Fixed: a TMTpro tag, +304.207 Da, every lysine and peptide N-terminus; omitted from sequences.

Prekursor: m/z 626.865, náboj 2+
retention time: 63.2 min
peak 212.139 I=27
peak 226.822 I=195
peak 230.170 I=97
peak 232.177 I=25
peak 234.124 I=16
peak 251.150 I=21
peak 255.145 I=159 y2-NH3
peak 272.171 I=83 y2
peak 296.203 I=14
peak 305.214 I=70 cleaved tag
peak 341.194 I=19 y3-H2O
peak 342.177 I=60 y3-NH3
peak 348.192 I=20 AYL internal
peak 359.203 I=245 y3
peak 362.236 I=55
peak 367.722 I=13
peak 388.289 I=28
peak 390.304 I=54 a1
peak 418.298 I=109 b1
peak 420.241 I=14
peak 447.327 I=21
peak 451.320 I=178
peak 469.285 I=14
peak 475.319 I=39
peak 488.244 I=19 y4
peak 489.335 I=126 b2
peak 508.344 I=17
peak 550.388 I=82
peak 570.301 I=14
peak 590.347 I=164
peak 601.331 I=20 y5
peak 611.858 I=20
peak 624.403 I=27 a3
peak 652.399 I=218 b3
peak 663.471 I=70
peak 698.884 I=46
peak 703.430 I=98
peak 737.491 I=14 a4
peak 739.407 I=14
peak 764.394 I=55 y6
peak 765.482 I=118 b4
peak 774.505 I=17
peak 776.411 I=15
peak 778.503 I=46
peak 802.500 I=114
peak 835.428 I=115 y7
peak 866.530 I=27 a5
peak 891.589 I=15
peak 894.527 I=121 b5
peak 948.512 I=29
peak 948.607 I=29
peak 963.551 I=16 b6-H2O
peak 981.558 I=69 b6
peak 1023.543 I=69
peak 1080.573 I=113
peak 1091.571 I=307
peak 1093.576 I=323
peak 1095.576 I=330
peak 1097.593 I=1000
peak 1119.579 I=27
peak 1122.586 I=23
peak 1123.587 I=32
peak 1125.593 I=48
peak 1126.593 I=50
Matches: {"LAYLESPR": 0.99}
Modifications: only the fixed ones | Formula: C51[13C]7H94N12[15N]2O16 | Calculated monoisotopic mass: 1251.7148 Da | Matched intensity: 31% | Residues whose order the peaks leave open: P7-R8

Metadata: The sample was digested using trypsin. Instrument = Orbitrap Fusion Lumos.